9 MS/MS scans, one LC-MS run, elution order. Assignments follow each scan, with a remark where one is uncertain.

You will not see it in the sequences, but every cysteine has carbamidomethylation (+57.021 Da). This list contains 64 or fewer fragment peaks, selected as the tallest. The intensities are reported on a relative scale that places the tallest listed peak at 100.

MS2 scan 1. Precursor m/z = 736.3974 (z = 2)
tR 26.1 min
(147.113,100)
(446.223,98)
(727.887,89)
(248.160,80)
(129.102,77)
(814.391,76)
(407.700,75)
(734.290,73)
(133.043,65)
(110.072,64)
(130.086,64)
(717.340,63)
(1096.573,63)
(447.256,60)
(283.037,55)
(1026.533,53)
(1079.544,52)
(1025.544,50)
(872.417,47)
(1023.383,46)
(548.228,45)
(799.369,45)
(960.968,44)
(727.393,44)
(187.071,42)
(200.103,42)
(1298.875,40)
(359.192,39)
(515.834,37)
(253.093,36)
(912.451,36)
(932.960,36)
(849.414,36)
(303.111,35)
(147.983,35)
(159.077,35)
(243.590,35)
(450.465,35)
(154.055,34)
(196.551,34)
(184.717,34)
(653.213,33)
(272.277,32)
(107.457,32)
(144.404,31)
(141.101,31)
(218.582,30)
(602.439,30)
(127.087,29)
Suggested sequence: QQREEQLLAQTK
How sure: 0.99
Lower-ranked matches: none
Modifications: none
Explained intensity: 33%
Backbone bonds with an ion: 6 of 11
Protein: Early endosome antigen 1 (EEA1, A0A671X967)
Position in protein: 1190-1201
Organism: Sparus aurata
Peak labels: y1-H2O+ = 129.102; y1-NH3+ = 130.086; y1+ = 147.113; y2+ = 248.160; y3-NH3+ = 359.192; y4+ = 447.256; parent-H2O++ = 727.393; parent-NH3++ = 727.887; b6+ = 799.369; b7+ = 912.451; b8+ = 1025.544; b9-NH3+ = 1079.544; b9+ = 1096.573

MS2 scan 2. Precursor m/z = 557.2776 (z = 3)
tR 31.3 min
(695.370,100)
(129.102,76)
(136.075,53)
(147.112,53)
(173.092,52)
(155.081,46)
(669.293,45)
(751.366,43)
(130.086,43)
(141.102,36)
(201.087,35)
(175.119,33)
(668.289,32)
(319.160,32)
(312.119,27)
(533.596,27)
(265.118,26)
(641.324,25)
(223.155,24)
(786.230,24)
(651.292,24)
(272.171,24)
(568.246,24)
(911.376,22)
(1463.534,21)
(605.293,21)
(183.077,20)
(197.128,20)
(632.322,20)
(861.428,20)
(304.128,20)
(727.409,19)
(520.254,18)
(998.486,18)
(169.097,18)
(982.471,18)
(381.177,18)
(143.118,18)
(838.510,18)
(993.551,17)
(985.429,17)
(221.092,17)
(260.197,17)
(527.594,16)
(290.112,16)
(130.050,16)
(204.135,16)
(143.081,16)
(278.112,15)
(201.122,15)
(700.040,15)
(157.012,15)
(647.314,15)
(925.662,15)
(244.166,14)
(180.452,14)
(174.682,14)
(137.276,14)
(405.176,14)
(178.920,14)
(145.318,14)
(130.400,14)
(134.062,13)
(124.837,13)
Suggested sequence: APGYSPVHTQDQELK
How sure: 0.99
Lower-ranked matches: none
Modifications: none
Explained intensity: 29%
Backbone bonds with an ion: 8 of 14
Protein: Multidrug and toxin extrusion protein (slc47a1, A0A671WUM5)
Position in protein: 540-554
Organism: Sparus aurata
Peak labels: y1-H2O+ = 129.102; y1-NH3+ = 130.086; imm(Y) = 136.075; a2+ = 141.102; y1+ = 147.112; b2+ = 169.097; y2+ = 260.197; int PGYS = 405.176; y14+++ = 533.596; y5+ = 632.322; y11++ = 641.324; y13++ = 751.366; y7+ = 861.428; y8+ = 998.486

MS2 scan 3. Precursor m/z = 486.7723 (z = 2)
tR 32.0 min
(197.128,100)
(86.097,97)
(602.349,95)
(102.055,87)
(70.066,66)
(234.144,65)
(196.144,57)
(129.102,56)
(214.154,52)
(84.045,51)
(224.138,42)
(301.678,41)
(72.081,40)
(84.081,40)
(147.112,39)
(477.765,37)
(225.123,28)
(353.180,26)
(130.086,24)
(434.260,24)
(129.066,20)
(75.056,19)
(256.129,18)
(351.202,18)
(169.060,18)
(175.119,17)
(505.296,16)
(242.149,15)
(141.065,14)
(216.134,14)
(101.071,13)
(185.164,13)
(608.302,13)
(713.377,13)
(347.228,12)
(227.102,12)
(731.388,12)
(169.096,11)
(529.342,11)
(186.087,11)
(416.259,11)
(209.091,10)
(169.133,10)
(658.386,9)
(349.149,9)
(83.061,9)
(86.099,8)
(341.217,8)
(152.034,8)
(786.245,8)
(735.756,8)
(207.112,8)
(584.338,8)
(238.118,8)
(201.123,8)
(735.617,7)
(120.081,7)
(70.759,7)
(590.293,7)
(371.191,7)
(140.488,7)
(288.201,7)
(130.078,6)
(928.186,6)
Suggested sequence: QLEPASLSK
How sure: 0.99
Lower-ranked matches: none
Modifications: none
Explained intensity: 68%
Backbone bonds with an ion: 7 of 8
Protein: Microsomal triglyceride transfer protein (MTTP, A0A671WSL7)
Position in protein: 354-362
Organism: Sparus aurata
Peak labels: imm(P) = 70.066; imm(E-H2O) = 84.045; imm(K-NH3) = 84.081; imm(L/I) = 86.097; a1+ = 101.071; imm(E) = 102.055; y1-H2O+ = 129.102; y1-NH3+ = 130.086; y1+ = 147.112; int PA = 169.096; int SL = 201.123; int EP-H2O = 209.091; a2+ = 214.154; y2-H2O+ = 216.134; b2-H2O+ = 224.138; b2-NH3+ = 225.123; int EP = 227.102; y2+ = 234.144; int PAS-H2O = 238.118; b2+ = 242.149; int PAS = 256.129; y6++ = 301.678; y3+ = 347.228; b3-H2O+ = 353.180; b3+ = 371.191; y4+ = 434.260; parent-H2O++ = 477.765; y5+ = 505.296; y6-H2O+ = 584.338; y6+ = 602.349; b6-H2O+ = 608.302; y7-H2O+ = 713.377; y7+ = 731.388

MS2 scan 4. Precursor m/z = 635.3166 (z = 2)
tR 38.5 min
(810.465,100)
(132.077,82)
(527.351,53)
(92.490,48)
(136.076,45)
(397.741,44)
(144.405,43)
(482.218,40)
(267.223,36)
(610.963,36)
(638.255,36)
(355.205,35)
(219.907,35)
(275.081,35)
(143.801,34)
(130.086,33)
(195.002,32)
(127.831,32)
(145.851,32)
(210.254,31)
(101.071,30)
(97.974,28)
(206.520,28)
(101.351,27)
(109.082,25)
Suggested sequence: NCGQPDAPAVLK
How sure: 0.90
Lower-ranked matches: none
Modifications: only the fixed ones
Explained intensity: 25%
Backbone bonds with an ion: 3 of 11
Protein: Ganglioside GM2 activator (GM2A, A0A671UHM3)
Position in protein: 43-54
Organism: Sparus aurata
Peak labels: imm(Q) = 101.071; y1-NH3+ = 130.086; b2+ = 275.081; y5+ = 527.351; y8+ = 810.465

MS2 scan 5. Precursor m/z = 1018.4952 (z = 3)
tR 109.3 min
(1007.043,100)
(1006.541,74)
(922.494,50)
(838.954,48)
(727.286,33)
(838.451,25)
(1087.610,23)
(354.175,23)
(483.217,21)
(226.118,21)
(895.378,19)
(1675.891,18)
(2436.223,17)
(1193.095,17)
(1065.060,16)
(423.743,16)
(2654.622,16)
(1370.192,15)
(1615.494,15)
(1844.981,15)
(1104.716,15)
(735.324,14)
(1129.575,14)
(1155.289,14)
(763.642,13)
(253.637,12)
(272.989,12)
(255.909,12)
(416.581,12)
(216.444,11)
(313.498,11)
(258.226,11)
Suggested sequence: DAEPQQEEDPAPAPGSLSFALLEREQTK
How sure: 0.60
Lower-ranked matches: another sequence or form (0.40)
Peak labels: int APG = 226.118; int PQQ = 354.175; int EPQQ = 483.217; int PQQEED = 727.286; y15++ = 838.451; y15++ isotope = 838.954; y17++ = 922.494; y19++ = 1006.541; y19++ isotope = 1007.043; y9+ = 1087.610; y22++ = 1193.095; y15+ = 1675.891

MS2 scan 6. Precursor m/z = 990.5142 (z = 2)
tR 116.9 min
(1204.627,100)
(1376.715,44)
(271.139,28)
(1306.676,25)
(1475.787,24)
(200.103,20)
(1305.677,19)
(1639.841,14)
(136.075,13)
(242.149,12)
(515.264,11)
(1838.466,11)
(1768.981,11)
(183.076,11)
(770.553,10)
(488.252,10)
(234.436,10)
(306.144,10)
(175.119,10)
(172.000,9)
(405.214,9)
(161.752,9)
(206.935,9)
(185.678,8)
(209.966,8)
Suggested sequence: AQAAYVATPGEVLAQSFTR
How sure: 0.90
Lower-ranked matches: none
Modifications: none
Explained intensity: 70%
Backbone bonds with an ion: 7 of 18
Protein: Plexin b2a, tandem duplicate 1 (PLXNB2, A0A671Y1Q8)
Position in protein: 279-297
Organism: Sparus aurata
Peak labels: imm(Y) = 136.075; y1+ = 175.119; b2-NH3+ = 183.076; b2+ = 200.103; b3+ = 271.139; int AAY = 306.144; int AAYV = 405.214; y11+ = 1204.627; y12+ = 1305.677; y12+ isotope = 1306.676; y13+ = 1376.715; y14+ = 1475.787

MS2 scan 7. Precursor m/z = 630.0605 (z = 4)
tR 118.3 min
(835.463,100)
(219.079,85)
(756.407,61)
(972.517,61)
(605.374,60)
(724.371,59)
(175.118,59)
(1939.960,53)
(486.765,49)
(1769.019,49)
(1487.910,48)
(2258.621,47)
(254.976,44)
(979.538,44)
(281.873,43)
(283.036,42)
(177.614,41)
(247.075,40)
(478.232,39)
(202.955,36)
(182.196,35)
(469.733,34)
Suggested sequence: DMTPEHLDDILQHHTEIVFAR
How sure: 0.90
Lower-ranked matches: none
Modifications: none
Explained intensity: 40%
Backbone bonds with an ion: 5 of 20
Protein: Sodium/potassium-transporting ATPase subunit alpha (ATP1A1, A0A671YXF5)
Position in protein: 671-691
Organism: Sparus aurata
Peak labels: y1+ = 175.118; a2+ = 219.079; b2+ = 247.075; y8++ = 486.765; y5+ = 605.374; y7+ = 835.463; y8+ = 972.517

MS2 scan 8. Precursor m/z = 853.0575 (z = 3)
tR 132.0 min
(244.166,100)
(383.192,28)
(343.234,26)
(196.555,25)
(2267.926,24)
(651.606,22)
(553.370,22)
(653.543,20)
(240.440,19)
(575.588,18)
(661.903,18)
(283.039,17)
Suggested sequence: GGSGSTYNLALEEDCMFGDPIVPK
How sure: 0.60
Lower-ranked matches: another sequence or form (0.40)
Peak labels: y2+ = 244.166; y3+ = 343.234; int GDPI = 383.192; y5+ = 553.370

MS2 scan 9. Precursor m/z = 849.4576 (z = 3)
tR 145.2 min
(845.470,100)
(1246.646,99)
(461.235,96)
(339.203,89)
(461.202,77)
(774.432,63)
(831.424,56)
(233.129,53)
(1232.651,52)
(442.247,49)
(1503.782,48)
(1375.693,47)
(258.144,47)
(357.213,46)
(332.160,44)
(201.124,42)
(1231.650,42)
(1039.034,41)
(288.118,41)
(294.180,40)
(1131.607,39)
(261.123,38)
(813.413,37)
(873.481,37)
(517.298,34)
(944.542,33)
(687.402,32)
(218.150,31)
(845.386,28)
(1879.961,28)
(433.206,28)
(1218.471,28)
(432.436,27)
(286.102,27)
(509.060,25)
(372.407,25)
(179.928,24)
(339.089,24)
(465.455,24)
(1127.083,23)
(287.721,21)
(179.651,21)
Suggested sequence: GVISLPYAEIKEPFEGWLDLAAK
How sure: 0.90
Lower-ranked matches: none
Modifications: none
Explained intensity: 35%
Backbone bonds with an ion: 8 of 22
Protein: Si:dkey-267n13.1 (zgc:110239, A0A671UJQ7)
Position in protein: 38-60
Organism: Sparus aurata
Peak labels: y2-NH3+ = 201.124; y2+ = 218.150; int PYA = 332.160; b4-H2O+ = 339.203; b4+ = 357.213; int PYAE = 461.202; y5+ = 517.298; y8+ = 873.481; y18++ = 1039.034; y11+ = 1246.646; y12+ = 1375.693; y13+ = 1503.782

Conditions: Organism(s): Sparus aurata. Proteolysis was carried out with trypsin. Measured on Q Exactive.